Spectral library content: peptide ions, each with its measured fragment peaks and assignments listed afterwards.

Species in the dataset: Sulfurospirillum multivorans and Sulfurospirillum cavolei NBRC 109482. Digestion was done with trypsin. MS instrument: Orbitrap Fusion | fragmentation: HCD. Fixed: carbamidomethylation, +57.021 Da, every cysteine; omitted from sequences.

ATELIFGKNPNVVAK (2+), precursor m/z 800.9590
[
110.071 [6]
129.102 [24] y1-18
130.086 [10] y1-17
136.076 [5]
145.097 [6] a2
147.113 [24] y1
155.082 [16] b2-18
173.092 [20] b2
173.451 [16]
186.124 [5] int. GK
199.181 [4]
200.139 [6] y2-18
212.103 [8] int. NP
215.139 [5] int. EL-28
218.150 [45] y2
243.134 [12] int. EL
246.127 [5]
284.124 [53] b3-18
302.135 [69] b3
311.171 [6] int. PNV
317.218 [30] y3
333.192 [5] int. FGK
344.181 [9] int. TEL
356.218 [5] int. ELI
387.224 [20] a4
397.208 [16] b4-18
410.240 [5] int. PNVV
415.219 [95] b4
416.287 [6] y4
425.214 [7] int. NPNV
447.236 [5] int. FGKN
500.308 [10] a5
510.293 [10] b5-18
528.303 [29] b5
537.309 [11] y10^2+
562.288 [7]
593.318 [10] b11^2+
593.851 [11] y11^2+
610.331 [6]
627.383 [37] y6
642.852 [9] b12^2+
650.393 [14] y12^2+
657.360 [5] b6-18
658.331 [6]
675.372 [7] b6
709.401 [7]
714.915 [8] y13^2+
741.426 [30] y7
757.399 [11]
765.939 [6]
780.438 [5]
792.451 [5] precursor-17^2+
856.468 [12]
865.465 [8]
869.521 [13] y8
926.543 [64] y9
974.531 [17] b9
1056.587 [4] y10-17
1073.611 [100] y10
1185.625 [7] b11
1186.695 [28] y11
1284.697 [11] b12
1299.780 [4] y12
1383.762 [5] b13
]
Confidence in the match: very high, 99%

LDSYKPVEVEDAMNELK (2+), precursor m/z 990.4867
[
129.102 [66] y1-18
130.086 [4] y1-17
136.076 [10] Imm-Y
147.113 [6] y1
152.629 [3]
173.451 [4]
223.108 [8]
229.118 [16] b2
244.093 [3] int. NE
260.197 [12] y2
292.166 [21] int. YK
298.140 [19] b3-18
316.150 [35] b3
326.171 [5] int. PVE
348.119 [4] int. DSY-18
366.129 [3] int. DSY
371.229 [3] y3-18
379.198 [4] int. SYK
389.240 [3] y3
416.298 [5]
425.240 [4] int. PVEV
433.208 [23]
451.219 [21] a4
461.203 [19] b4-18
479.214 [9] b4
503.283 [8] y4
554.282 [3] int. PVEVE
607.309 [9] b5
634.324 [5] y5
638.310 [4] b11^2+
669.310 [4] int. PVEVED
673.829 [3] b12^2+
687.335 [3] y12^2+
704.362 [5] b6
705.361 [17] y6
740.348 [4]
751.383 [15] y13^2+
803.431 [5] b7
819.933 [4]
820.388 [7] y7
860.891 [5] b15^2+
876.430 [10] y15^2+
882.849 [2]
932.474 [5] b8
949.431 [7] y8
949.990 [7]
962.864 [3]
981.481 [4] precursor-18^2+
981.979 [6] precursor-17^2+
985.510 [5]
1031.542 [4] b9
1043.023 [4]
1048.499 [8] y9
1114.473 [7]
1136.063 [3]
1177.541 [10] y10
1227.558 [2]
1275.612 [4] b11
1276.613 [7] y11
1346.650 [3] b12
1355.652 [4] y12-18
1356.643 [5] y12-17
1373.663 [100] y12
1501.758 [5] y13
]
Confidence in the match: very high, 99%

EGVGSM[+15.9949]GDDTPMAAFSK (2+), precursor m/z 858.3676
[
110.071 [7]
120.081 [13] Imm-F
129.102 [26] y1-18
130.086 [12] y1-17
136.076 [23]
147.113 [27] y1
169.061 [7] b2-18
173.455 [12]
175.119 [13]
187.071 [30] b2
200.139 [27]
201.123 [14]
216.134 [7] y2-18
217.064 [9] int. SM[+15.9949]-18
228.134 [10]
229.118 [33]
234.145 [52] y2
235.075 [7] int. SM[+15.9949]
240.134 [16]
268.129 [24] b3-18
279.098 [12]
286.140 [8] b3
292.096 [7] int. GSM[+15.9949]
292.129 [8]
325.151 [22] b4-18
371.175 [7] int. PMAA
381.213 [60] y3
392.181 [9]
394.172 [21]
412.183 [16] b5-18
452.251 [51] y4
477.209 [11]
523.288 [33] y5
541.208 [10]
559.219 [7] b6-18
576.314 [7]
638.333 [54]
643.774 [10] y12^2+
662.209 [8]
680.219 [8]
695.847 [13]
706.795 [10] y14-18^2+
751.381 [100] y7
805.901 [11]
817.360 [7]
817.864 [10]
818.463 [8]
852.430 [33] y8
889.499 [8]
947.342 [14] b10-18
967.456 [29] y9
1005.489 [7]
1082.482 [16] y10
1105.534 [7]
1106.534 [11]
1139.504 [75] y11
1222.541 [9] y12-64
1228.688 [8]
1275.660 [31]
1286.540 [16] y12
1366.597 [7] y14-64
1373.573 [7] y13
1390.690 [7]
1430.592 [14] y14
]
Confidence in the match: very high, 99%

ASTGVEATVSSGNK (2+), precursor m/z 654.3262
[
113.071 [4]
129.102 [12] y1-18
131.081 [5] a2
136.075 [2]
147.113 [5] y1
157.097 [4] int. GV
159.076 [13] b2
171.076 [4] int. ST-18
173.451 [12]
173.456 [3]
189.087 [4] int. ST
212.139 [3]
213.123 [6]
217.082 [2]
228.098 [3] int. STG-18
229.118 [3] int. VE
240.134 [9] int. TGV-18
242.113 [12] b3-18
246.108 [2] int. STG
258.145 [9] int. TGV
261.156 [4] y2
273.119 [4]
281.124 [5]
286.139 [2] int. GVE
299.135 [15] b4-18
300.155 [3] int. VEA
310.139 [3]
317.145 [11] b4
317.182 [3]
318.177 [7] y3
327.166 [5]
341.218 [4]
345.177 [3] int. STGV
352.197 [5]
369.177 [5]
370.208 [4]
371.192 [2]
380.192 [5]
383.192 [2]
387.187 [5] int. TGVE
388.219 [10] a5
398.203 [8] b5-18
405.209 [13] y4
416.214 [6] b5
440.214 [2]
492.241 [32] y5
509.235 [3]
527.247 [4] b6-18
539.272 [2]
566.286 [15] y12-18^2+
591.310 [16] y6
596.786 [2]
603.322 [2]
674.347 [3] y7-18
692.358 [34] y7
699.331 [2] b8-18
745.387 [4] y8-18
763.395 [51] y8
874.427 [13] y9-18
892.438 [100] y9
991.506 [15] y10
1030.518 [2] y11-18
1048.528 [33] y11
1149.575 [7] y12
]
Confidence in the match: very high, 99%